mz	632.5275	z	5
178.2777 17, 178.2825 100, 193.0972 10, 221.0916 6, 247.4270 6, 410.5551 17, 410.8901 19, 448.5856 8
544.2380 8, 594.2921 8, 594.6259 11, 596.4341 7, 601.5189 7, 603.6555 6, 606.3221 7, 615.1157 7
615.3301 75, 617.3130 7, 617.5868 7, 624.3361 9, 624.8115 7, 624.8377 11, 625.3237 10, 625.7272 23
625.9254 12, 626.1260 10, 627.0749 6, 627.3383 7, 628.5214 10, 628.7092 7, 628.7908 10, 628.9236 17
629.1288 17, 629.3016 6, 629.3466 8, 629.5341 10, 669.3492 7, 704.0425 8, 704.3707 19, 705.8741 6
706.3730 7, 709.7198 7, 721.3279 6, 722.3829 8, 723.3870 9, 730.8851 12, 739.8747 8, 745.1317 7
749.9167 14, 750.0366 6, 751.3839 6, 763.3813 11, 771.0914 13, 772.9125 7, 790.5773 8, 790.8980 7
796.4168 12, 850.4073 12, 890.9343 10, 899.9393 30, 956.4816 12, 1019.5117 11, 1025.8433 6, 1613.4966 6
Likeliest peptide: GYTPADANKRDDQPIGVIPIDSIYTPVSR
Match confidence: tentative
Neutral mass: 3157.601 Da
Labelled peaks:
- 193.0972: a2+
- 221.0916: b2+
- 615.3301: y11-H2O++
- 624.3361: y11++
- 624.8377: y11++ isotope
- 628.9236: p-H2O^5
- 629.1288: p-NH3^5
- 704.3707: y6-H2O+
- 722.3829: y6+
- 749.9167: y14-H2O++
- 850.4073: b16++
- 890.9343: b17-H2O++
- 899.9393: b17++
- 956.4816: b18++
- 1019.5117: y9-H2O+

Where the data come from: The sample material stems from Bacillus subtilis subsp. subtilis str. 168. In-cell crosslinking mass spectrometry with the cleavable crosslinker DSSO was used to map protein-protein interactions in Bacillus subtilis. For this dataset the soluble proteome of crosslinked cells was separated by protein size exclusion chromatography into pools, each digested, with crosslinked peptides enriched and fractionated by cation exchange and peptide size exclusion chromatography before LC-MS; results were used to validate AlphaFold-Multimer models. Cells crosslinked in suspension with DSSO, lysed; soluble proteome fractionated by protein SEC into pools; tryptic digestion; crosslinked peptides enriched by SCX and separated by peptide SEC; Orbitrap Fusion Lumos or Q Exactive HF LC-MS/MS. The sample: strain: 168; material: cells, soluble proteome; treatment: in-cell crosslinking with DSSO; extract: crosslinked peptides enriched by cation exchange and size exclusion chromatography. Protease: trypsin. Acquisition was done on Orbitrap Fusion Lumos.